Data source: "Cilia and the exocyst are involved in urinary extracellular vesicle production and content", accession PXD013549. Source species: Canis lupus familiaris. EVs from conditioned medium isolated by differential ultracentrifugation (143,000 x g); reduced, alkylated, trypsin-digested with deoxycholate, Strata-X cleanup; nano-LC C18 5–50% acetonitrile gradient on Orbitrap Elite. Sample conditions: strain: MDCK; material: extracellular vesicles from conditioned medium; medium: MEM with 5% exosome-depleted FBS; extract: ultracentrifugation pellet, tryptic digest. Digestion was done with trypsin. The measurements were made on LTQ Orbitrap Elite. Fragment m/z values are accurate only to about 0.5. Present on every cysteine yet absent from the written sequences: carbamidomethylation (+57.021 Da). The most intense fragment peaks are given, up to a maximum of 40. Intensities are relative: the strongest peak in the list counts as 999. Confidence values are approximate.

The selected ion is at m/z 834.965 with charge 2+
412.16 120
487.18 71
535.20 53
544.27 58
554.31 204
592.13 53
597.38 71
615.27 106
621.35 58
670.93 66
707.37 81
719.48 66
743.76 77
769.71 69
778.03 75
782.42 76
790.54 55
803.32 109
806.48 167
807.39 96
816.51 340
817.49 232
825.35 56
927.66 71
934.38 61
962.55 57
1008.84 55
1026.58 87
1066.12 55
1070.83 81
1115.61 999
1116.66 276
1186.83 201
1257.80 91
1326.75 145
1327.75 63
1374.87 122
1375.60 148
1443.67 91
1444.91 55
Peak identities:
ion	m/z
y6	707.37
y7 +V	806.48
y10 +PLV	1115.61
y11 +A	1186.83
y12 +A	1257.80
y14 +AD	1443.67
b4	412.16
b6 +AA	554.31
b10	962.55
b13 +QVH	1326.75
y7 M+1	807.39
y10 M+1	1116.66
b13 M+1	1327.75
Match: PQADAAPLVVQVHPAR [fairly high, 90%]
Chemical formula: C74H121N23O21
Monoisotopic mass: 1667.9107 Da
Matched intensity: 52%
Bonds covered: 7 of 15
Residues whose order the peaks leave open: P1-Q2, A3-D4, P7-V9, Q11-H13, P14-R16